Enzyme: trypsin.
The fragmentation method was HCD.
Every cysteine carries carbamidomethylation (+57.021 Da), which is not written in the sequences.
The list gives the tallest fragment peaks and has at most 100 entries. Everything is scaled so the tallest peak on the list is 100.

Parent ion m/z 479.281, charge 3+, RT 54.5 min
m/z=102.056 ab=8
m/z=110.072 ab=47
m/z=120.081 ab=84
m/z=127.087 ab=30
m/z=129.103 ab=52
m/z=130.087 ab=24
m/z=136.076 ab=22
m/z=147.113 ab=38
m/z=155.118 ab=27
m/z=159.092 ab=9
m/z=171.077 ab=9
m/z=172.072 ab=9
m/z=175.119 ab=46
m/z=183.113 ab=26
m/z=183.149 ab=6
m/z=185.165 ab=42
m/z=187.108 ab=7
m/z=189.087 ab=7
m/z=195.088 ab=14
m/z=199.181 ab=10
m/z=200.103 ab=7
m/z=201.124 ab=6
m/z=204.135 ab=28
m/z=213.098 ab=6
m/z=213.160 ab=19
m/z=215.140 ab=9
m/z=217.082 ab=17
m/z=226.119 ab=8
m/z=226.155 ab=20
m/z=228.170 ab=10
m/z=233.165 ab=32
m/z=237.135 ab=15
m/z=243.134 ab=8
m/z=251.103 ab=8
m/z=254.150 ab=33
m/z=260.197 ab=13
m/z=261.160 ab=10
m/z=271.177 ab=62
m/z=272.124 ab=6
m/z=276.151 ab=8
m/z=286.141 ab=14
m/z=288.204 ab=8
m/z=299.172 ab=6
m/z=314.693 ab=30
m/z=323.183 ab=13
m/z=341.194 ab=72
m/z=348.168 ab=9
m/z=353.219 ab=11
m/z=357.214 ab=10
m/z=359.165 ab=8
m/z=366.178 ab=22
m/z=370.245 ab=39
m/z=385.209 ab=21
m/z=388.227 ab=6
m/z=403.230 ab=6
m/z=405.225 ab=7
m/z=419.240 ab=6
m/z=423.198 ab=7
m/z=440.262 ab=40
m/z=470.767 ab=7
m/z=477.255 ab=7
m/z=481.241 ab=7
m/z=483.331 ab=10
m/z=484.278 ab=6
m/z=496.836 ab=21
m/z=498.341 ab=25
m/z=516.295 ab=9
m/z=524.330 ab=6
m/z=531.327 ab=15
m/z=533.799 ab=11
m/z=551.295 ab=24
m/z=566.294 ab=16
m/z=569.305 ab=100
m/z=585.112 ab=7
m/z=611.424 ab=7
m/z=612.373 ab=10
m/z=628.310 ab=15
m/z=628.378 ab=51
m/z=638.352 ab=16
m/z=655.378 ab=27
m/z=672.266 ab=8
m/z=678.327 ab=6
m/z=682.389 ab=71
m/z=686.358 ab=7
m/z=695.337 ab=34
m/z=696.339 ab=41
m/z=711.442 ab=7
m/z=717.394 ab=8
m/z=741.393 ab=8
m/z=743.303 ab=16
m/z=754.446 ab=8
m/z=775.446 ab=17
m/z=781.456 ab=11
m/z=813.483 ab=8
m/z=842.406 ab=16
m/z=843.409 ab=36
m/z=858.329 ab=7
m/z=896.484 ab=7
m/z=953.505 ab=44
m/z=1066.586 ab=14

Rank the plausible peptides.
(carb)-VKVLGDVIEVHGK, probability 0.99

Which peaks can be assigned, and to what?
102.06: immonium E, 110.07: immonium H, 127.09: b2-H2O++, 129.10: y1-H2O, 130.09: y1-NH3, 147.11: y1, 185.17: VL-CO internal, 187.11: y2-NH3, 195.09: HG internal, 204.14: y2, 213.16: VL internal, 215.14: IE-CO internal, 228.17: KV internal, 233.17: b4-H2O++, 237.14: VH internal, 243.13: IE internal, 254.15: b2-NH3, 271.18: b2, 272.12: GDV internal, 276.15: y5-H2O++, 286.14: LGD internal, 323.18: y3-H2O, 341.19: y3, 348.17: EVH-H2O internal, 353.22: b3-NH3, 366.18: EVH internal, 370.25: b3, 385.21: VLGD internal, 423.20: EVHG internal, 440.26: y4, 477.26: y9++, 483.33: b4, 533.80: y10++, 551.30: y5-H2O, 569.31: y5, 638.35: b6-NH3, 655.38: b6, 682.39: y6, 754.45: b7, 781.46: y7, 896.48: y8, 953.51: y9, 1066.59: y10

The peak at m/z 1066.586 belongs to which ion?
The signal at m/z 1066.586 is annotated y10: the last 10 residues (LGDVIEVHGK), charge 1+.

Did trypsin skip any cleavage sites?
The missed-cleavage count is 1, with no cut after K2.

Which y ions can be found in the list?
y1, y2, y3, y4, y5, y6, y7, y8, y9 and y10.

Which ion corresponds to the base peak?
For m/z 569.305, the assignment is y5: the last 5 residues (EVHGK), charge 1+.